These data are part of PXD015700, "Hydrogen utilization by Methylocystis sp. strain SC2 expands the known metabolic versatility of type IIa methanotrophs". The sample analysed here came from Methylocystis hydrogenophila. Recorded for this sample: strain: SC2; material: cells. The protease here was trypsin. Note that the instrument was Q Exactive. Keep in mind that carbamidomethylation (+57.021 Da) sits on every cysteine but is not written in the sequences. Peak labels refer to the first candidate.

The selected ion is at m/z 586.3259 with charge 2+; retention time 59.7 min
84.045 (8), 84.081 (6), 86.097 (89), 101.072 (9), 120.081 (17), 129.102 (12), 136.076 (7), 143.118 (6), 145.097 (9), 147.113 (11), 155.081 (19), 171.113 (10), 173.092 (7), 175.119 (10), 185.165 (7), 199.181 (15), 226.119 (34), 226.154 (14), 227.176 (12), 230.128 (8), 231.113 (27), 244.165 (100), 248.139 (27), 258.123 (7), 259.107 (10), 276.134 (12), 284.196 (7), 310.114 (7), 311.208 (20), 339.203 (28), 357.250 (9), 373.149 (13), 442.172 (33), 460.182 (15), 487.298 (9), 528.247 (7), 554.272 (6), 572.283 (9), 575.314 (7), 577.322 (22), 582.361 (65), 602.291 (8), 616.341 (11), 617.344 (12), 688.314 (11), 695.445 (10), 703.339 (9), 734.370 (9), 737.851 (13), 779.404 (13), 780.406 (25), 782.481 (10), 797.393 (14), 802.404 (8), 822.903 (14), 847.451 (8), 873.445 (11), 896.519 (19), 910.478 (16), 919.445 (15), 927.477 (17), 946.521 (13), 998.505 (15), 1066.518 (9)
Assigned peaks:
ion	m/z
y1 +K	147.113
y2 +P	244.165
y3 +L	357.250
y6 +PGA	582.361
y7 +L	695.445
y8 +S	782.481
y9 +N	896.519
b2 +QF	276.134
y1-H2O	129.102
y2-H2O	226.154
b2-H2O	258.123
b2-NH3	259.107
b3-NH3	373.149
b4-NH3	460.182
b5-H2O	572.283
b8-H2O	797.393
b9-H2O	910.478
a1	101.072
a2	248.139
prec-H2O++	577.322
internal PG	155.081
internal PGA	226.119
internal LPGA	339.203
imm Q-NH3	84.045
imm K-NH3	84.081
imm L/I	86.097
imm F	120.081
First choice: QFNSLPGALPK
How sure: low, 50%
Could also be: QFNSLPGAIPK, low, 50%
Leucine and isoleucine cannot be told apart here.